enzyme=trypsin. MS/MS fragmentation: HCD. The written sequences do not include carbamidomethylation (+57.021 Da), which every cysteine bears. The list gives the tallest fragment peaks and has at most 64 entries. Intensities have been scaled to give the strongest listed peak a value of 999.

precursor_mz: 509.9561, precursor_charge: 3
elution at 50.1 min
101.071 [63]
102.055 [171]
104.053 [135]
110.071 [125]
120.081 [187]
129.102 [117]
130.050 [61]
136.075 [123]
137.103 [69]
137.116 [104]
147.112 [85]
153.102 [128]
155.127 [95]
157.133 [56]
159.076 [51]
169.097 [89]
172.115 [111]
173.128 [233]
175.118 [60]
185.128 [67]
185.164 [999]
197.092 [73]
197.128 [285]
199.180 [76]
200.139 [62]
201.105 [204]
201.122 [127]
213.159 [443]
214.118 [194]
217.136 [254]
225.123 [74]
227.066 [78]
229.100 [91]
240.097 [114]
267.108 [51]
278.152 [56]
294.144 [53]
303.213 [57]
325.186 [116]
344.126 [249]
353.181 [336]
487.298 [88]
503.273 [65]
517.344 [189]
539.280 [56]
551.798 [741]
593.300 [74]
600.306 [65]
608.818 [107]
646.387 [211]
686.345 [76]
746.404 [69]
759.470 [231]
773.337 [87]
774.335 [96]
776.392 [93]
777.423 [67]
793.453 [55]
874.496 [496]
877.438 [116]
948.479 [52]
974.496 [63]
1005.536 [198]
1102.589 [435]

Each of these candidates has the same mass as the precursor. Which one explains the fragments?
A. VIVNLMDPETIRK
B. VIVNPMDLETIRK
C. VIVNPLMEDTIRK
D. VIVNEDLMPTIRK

Answer: B

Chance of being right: 0.99
Interpreted peaks: immonium E at 102.055, immonium M at 104.053, y1-H2O at 129.102, y1 at 147.112, a2 at 185.164, y3-NH3++ at 200.139, PM-CO internal at 201.105, b2 at 213.159, VN internal at 214.118, PM internal at 229.100, y2 at 303.213, PMD internal at 344.126, y8++ at 503.273, y4 at 517.344, y9++ at 551.798, y10-NH3++ at 600.306, y10++ at 608.818, y5 at 646.387, y6 at 759.470, y7 at 874.496, y8 at 1005.536, y9 at 1102.589